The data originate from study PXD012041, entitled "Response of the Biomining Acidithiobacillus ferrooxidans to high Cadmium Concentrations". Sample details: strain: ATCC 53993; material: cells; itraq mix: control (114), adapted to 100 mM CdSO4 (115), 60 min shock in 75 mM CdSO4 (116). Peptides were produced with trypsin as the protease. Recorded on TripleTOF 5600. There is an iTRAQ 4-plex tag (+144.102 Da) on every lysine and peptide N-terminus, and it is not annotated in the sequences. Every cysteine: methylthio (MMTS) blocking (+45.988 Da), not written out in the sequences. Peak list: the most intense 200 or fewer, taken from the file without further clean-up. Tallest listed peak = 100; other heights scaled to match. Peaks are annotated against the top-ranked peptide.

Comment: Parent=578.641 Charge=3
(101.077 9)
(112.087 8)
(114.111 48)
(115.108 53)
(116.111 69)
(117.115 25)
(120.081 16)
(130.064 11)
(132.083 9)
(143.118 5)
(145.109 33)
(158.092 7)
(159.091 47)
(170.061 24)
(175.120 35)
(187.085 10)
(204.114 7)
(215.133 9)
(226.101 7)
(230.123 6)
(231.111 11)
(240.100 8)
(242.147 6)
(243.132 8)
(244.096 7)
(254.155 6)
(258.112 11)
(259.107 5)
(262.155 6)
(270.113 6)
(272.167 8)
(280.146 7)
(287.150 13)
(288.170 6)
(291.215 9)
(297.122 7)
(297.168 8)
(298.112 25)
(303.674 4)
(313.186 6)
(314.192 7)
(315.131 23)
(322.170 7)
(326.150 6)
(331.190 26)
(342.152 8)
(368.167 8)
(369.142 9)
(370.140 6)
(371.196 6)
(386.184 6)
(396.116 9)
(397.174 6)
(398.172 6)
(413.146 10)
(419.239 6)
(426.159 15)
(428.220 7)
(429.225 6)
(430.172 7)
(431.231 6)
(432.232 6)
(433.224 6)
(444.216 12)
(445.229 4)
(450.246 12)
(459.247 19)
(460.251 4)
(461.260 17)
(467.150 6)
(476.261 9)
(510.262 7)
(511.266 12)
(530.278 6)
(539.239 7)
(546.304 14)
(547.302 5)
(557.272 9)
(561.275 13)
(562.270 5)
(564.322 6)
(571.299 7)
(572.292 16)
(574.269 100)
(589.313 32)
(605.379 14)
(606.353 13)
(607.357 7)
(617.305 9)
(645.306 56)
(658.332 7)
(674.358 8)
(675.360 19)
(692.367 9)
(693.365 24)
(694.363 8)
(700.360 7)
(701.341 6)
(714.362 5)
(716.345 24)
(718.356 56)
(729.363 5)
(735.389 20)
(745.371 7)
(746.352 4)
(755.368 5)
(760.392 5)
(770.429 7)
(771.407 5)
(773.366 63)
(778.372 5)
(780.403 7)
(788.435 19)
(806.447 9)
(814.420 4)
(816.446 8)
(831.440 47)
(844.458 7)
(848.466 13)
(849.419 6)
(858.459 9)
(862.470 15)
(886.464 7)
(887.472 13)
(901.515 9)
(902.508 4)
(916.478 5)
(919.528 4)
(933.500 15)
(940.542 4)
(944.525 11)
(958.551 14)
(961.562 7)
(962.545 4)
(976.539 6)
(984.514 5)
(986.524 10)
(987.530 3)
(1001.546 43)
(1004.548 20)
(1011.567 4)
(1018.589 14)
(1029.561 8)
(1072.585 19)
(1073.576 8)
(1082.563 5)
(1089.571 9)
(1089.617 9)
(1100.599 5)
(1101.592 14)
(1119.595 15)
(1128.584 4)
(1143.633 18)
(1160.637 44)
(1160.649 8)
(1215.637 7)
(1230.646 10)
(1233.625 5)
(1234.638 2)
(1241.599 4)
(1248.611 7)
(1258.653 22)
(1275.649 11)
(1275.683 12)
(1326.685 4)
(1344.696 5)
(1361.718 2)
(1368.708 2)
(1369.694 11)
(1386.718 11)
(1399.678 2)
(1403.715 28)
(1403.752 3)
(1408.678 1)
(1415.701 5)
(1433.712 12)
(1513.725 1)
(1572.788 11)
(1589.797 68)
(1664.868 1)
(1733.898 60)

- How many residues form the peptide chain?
  Residue count: 13.

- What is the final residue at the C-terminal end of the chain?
  Arginine, symbol R.

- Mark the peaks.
  immonium R-NH3 = 112.09 | reporter ion = 114.11 | reporter ion = 115.11 | reporter ion = 116.11 | reporter ion = 117.12 | immonium F = 120.08 | cleaved tag = 145.11 | y1-NH3 = 158.09 | immonium W = 159.09 | y1 = 175.12 | y4 2+ = 303.67 | int AAGL = 313.19 | y2-NH3 = 314.19 | int QDA = 315.13 | b1 = 331.19 | b2 = 459.25 | b2 13C = 460.25 | y3-NH3 = 461.26 | int EQFR = 561.28 | b3 = 574.27 | y4-NH3 = 589.31 | y4 = 606.35 | y4 13C = 607.36 | b4 = 645.31 | y12-H2O 2+ = 693.37 | b5 = 716.35 | y5-NH3 = 718.36 | y5 = 735.39 | a6 = 745.37 | b6-H2O = 755.37 | b12-H2O 2+ = 771.41 | b6 = 773.37 | b12 2+ = 780.40 | y6-NH3 = 831.44 | y6 = 848.47 | a7 = 858.46 | b7 = 886.46 | y7-NH3 = 944.53 | y7 = 961.56 | y8-NH3 = 1001.55 | y8 = 1018.59 | y9-NH3 = 1072.59 | y9 = 1089.62 | b9 = 1128.58 | y10-NH3 = 1143.63 | y10 = 1160.65 | y11-NH3 = 1258.65 | y11 = 1275.68 | y12-NH3 = 1386.72 | b11 = 1403.72 | y12 = 1403.75

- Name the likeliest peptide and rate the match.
  WQDAAGLLEQFRR
Confidence: very high
Close rivals: none close

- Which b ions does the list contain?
  b1, b2, b3, b4, b5, b6, b7, b9, b11 and b12.